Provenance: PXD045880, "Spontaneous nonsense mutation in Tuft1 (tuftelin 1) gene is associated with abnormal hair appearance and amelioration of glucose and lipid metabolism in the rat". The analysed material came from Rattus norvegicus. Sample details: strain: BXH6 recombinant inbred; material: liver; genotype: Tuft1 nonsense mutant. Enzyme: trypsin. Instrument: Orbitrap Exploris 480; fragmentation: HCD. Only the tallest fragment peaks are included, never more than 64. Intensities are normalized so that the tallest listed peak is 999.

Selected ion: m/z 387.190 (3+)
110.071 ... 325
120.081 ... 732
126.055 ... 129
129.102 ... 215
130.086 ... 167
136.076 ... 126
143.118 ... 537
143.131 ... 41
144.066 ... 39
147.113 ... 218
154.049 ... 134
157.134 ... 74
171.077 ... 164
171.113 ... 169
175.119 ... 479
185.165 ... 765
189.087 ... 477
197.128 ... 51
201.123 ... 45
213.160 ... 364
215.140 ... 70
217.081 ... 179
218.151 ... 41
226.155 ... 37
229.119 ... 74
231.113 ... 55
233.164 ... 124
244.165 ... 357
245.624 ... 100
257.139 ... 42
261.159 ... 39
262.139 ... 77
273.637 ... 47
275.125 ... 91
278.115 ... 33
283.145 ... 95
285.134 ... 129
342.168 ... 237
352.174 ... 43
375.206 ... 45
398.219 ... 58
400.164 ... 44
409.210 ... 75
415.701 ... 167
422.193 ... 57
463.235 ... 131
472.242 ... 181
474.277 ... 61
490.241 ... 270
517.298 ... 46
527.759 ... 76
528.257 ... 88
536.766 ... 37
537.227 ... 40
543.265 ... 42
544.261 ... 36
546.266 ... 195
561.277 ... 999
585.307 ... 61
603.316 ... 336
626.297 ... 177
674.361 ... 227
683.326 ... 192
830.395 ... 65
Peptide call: SELFHHFDK 99%
Modified residues: none; Chemical formula: C54H74N14O15; Intensity explained: 37%; Backbone bonds with an ion: 8 of 8; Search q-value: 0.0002; Source protein: ATP-binding cassette sub-family G member 5 (Abcg5, Q99PE7); Species: Rattus norvegicus; Neutral mass: 1158.548 Da; Residues the ladder does not order: none
Assignments:
110.071 ... 325 [imm H]
120.081 ... 732 [imm F]
126.055 ... 129 [?]
129.102 ... 215 [y1-H2O]
130.086 ... 167 [y1-NH3]
136.076 ... 126 [?]
143.118 ... 537 [?]
143.131 ... 41 [?]
144.066 ... 39 [?]
147.113 ... 218 [y1]
154.049 ... 134 [?]
157.134 ... 74 [?]
171.077 ... 164 [?]
171.113 ... 169 [?]
175.119 ... 479 [?]
185.165 ... 765 [?]
189.087 ... 477 [a2]
197.128 ... 51 [?]
201.123 ... 45 [?]
213.160 ... 364 [?]
215.140 ... 70 [?]
217.081 ... 179 [b2]
218.151 ... 41 [?]
226.155 ... 37 [?]
229.119 ... 74 [?]
231.113 ... 55 [?]
233.164 ... 124 [?]
244.165 ... 357 [?]
245.624 ... 100 [?]
257.139 ... 42 [?]
261.159 ... 39 [?]
262.139 ... 77 [y2]
273.637 ... 47 [y4 2+]
275.125 ... 91 [?]
278.115 ... 33 [?]
283.145 ... 95 [?]
285.134 ... 129 [?]
342.168 ... 237 [y5 2+]
352.174 ... 43 [?]
375.206 ... 45 [?]
398.219 ... 58 [internal LFH]
400.164 ... 44 [internal HFD]
409.210 ... 75 [y3]
415.701 ... 167 [y6 2+]
422.193 ... 57 [internal FHH]
463.235 ... 131 [y7-H2O 2+]
472.242 ... 181 [y7 2+]
474.277 ... 61 [?]
490.241 ... 270 [?]
517.298 ... 46 [?]
527.759 ... 76 [y8-H2O 2+]
528.257 ... 88 [y4-H2O]
536.766 ... 37 [y8 2+]
537.227 ... 40 [?]
543.265 ... 42 [?]
544.261 ... 36 [?]
546.266 ... 195 [y4]
561.277 ... 999 [?]
585.307 ... 61 [?]
603.316 ... 336 [?]
626.297 ... 177 [?]
674.361 ... 227 [?]
683.326 ... 192 [y5]
830.395 ... 65 [y6]